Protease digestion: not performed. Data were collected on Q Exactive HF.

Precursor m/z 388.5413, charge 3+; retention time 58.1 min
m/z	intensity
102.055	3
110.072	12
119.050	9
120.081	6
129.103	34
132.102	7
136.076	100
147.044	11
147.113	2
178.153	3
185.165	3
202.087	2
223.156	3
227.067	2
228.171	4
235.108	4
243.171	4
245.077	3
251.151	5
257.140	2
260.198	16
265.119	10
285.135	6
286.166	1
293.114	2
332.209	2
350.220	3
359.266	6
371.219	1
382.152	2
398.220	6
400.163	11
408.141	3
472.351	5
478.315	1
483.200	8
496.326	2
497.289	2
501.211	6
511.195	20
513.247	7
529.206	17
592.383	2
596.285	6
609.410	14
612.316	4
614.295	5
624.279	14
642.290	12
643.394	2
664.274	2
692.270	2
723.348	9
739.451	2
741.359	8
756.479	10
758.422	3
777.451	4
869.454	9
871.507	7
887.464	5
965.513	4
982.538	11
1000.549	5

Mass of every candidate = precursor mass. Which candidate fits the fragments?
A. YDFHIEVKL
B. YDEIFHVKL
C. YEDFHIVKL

YEDFHIVKL, labeled C.

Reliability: 0.99
Fragment ions: {"136.076": "imm(Y)", "529.206": "internal EDFH", "260.198": "y2", "609.410": "y5", "110.072": "imm(H)", "400.163": "internal DFH", "982.538": "y8-H2O", "265.119": "a2", "756.479": "y6", "132.102": "y1", "513.247": "internal DFHI", "871.507": "y7", "398.220": "internal FHI", "120.081": "imm(F)", "359.266": "y3", "285.135": "internal FH", "472.351": "y4", "1000.549": "y8", "251.151": "internal HI", "243.171": "y2-NH3", "228.171": "internal VK", "350.220": "internal HIV", "223.156": "internal HI-CO", "408.141": "b3", "245.077": "internal ED", "102.055": "imm(E)", "227.067": "internal ED-H2O", "293.114": "b2", "497.289": "internal FHIV", "692.270": "b5", "257.140": "internal FH-CO", "739.451": "y6-NH3", "592.383": "y5-NH3", "664.274": "a5", "478.315": "internal HIVK"}